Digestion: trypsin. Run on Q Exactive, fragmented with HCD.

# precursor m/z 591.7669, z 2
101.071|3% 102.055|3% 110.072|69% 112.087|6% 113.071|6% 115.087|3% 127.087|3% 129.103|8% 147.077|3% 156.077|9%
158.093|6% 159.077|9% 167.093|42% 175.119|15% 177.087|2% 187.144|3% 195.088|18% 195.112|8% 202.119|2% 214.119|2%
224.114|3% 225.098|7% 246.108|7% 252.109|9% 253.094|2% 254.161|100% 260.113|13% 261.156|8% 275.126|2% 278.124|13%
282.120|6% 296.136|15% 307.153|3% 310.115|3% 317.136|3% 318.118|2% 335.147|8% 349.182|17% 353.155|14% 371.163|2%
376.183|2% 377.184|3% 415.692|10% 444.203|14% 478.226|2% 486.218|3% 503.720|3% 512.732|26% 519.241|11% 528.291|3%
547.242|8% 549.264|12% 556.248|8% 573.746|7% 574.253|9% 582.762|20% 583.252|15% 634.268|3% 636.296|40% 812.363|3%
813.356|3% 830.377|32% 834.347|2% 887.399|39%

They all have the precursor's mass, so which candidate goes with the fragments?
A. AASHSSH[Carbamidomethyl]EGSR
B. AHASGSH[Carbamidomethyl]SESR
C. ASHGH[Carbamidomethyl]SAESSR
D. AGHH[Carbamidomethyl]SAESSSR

ASHGH[Carbamidomethyl]SAESSR, choice C. Series b and y, matched ions: 2 for A, 4 for B, 17 for C and 6 for D.

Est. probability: 90%
Identified fragments:
110.07 → Imm-H
167.09 → int(HG-CO)
636.30 → y6
887.40 → y8
830.38 → y7
512.73 → y9^2
582.76 → parent-H2O^2
195.09 → int(HG)
349.18 → y3
175.12 → y1
583.25 → parent-NH3^2
296.14 → b3
353.16 → b4
444.20 → y8^2
278.12 → b3-H2O
549.26 → y5
519.24 → a5
415.69 → y7^2
159.08 → b2
252.11 → int(GH[Carbamidomethyl])
335.15 → b4-H2O
547.24 → b5
556.25 → y10^2
225.10 → int(SH)
158.09 → y1-NH3
282.12 → int(H[Carbamidomethyl]S)
112.09 → Imm-R-NH3
813.36 → y7-NH3
634.27 → b6
102.06 → Imm-E
812.36 → y7-H2O
224.11 → int(GH[Carbamidomethyl]-CO)
478.23 → y4
834.35 → b8